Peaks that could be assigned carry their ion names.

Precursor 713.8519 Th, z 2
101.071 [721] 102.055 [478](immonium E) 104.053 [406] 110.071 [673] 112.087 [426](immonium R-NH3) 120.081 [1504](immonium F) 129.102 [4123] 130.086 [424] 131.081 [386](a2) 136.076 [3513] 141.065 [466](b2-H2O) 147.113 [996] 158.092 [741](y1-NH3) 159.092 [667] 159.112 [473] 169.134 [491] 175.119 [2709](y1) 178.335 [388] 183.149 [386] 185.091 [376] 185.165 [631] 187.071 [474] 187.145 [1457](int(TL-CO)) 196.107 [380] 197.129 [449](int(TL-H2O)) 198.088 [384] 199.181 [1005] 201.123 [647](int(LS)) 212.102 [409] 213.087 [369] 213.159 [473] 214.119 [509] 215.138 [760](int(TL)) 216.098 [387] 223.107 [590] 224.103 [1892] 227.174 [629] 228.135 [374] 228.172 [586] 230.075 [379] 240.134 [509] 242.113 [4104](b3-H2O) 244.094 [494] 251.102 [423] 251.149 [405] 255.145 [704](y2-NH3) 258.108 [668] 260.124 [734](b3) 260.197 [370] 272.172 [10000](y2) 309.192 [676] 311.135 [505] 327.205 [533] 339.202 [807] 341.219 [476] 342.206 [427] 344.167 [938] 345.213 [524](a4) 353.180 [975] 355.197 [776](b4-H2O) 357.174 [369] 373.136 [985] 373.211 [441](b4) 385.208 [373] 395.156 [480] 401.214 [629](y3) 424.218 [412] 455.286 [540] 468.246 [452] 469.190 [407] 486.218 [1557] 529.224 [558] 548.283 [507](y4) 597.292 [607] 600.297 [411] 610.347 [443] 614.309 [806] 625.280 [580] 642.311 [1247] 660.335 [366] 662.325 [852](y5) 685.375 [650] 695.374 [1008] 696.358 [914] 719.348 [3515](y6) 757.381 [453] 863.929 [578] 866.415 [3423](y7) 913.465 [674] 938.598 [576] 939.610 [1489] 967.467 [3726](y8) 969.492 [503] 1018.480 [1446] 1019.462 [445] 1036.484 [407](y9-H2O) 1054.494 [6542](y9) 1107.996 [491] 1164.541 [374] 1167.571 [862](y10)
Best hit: GTTLSTFGNFEPR (prob. 99%)
Modified residues: none; Molecular formula: C63H95N17O21; Calculated monoisotopic mass: 1425.6888 Da; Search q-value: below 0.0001; Neutral mass: 1425.689 Da; Order not fixed by the main ion series: G1-T3

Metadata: The biological source of the sample is Maribacter sp. MAR_2009_72. Conditions of this sample: strain: MAR_2009_72 (DSM 29384); material: cells; medium: HaHa_100V with 0.3 g/L casamino acids; treatment: galactose; dose: 2 g/L; time: harvest at OD600 0.25. The proteins underwent trypsin digestion. Fragmentation was carried out by HCD, with Q Exactive HF as the instrument.